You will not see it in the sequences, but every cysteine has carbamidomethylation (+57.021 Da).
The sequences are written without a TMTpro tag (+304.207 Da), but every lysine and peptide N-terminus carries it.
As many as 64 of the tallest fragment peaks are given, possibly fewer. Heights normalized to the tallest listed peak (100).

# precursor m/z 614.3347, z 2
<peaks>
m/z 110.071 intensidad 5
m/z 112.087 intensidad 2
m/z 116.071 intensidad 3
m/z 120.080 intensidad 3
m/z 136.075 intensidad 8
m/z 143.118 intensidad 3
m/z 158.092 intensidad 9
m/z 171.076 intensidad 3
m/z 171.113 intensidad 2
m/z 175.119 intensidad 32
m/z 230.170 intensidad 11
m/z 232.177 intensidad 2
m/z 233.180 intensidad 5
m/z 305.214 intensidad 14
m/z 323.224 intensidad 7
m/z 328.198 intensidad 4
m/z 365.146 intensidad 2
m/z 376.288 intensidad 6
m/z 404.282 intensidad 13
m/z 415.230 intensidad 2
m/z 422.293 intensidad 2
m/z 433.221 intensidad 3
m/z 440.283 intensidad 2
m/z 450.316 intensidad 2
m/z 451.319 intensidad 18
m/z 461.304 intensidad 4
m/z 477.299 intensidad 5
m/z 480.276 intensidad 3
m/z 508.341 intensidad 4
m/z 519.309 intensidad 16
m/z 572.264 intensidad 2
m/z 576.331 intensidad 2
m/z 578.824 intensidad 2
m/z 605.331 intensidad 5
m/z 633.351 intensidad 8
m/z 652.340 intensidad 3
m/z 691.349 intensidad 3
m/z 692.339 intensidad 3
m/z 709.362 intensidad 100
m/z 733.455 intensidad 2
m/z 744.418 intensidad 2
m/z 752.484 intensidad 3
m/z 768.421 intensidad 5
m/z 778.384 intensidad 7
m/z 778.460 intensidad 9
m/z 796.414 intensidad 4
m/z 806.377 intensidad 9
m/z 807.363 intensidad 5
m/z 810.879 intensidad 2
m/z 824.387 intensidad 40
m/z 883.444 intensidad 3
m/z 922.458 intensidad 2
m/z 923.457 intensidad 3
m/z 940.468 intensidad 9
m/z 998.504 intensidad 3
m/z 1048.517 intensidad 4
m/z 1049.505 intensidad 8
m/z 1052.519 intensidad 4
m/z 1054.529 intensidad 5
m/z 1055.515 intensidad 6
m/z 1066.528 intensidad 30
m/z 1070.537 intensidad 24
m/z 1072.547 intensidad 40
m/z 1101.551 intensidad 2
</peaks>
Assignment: VN[+0.9840]GGYSGLR
Confidence in the match: confident
Could also be: none
Formula: C47[13C]7H87N13[15N]2O17
Precursor error: -2.6 ppm
Share of listed intensity explained: 57%
Protein match: Mannosyl-oligosaccharide 1,2-alpha-mannosidase IA (MAN1A1, P33908)
Species: Homo sapiens
Measured neutral mass: 1226.655 Da
What each peak is: 112.087 = Imm-R-NH3; 136.075 = Imm-Y; 143.118 = internal GL-CO; 158.092 = y1-NH3; 171.113 = internal GL; 175.119 = y1; 305.214 = whole tag; 328.198 = y3-NH3; 365.146 = internal GGYS; 376.288 = a1; 404.282 = b1; 415.230 = y4-NH3; 519.309 = b2; 576.331 = b3; 605.331 = parent-H2O(2+); 633.351 = b4; 652.340 = y6; 691.349 = y7-H2O; 692.339 = y7-NH3; 709.362 = y7; 768.421 = a5; 796.414 = b5; 806.377 = y8-H2O; 807.363 = y8-NH3; 824.387 = y8; 883.444 = b6; 922.458 = b7-H2O; 940.468 = b7

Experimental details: The analysed material came from Homo sapiens. Protease for the digest: trypsin. The instrument in this experiment was Orbitrap Exploris 480; ions were fragmented by HCD.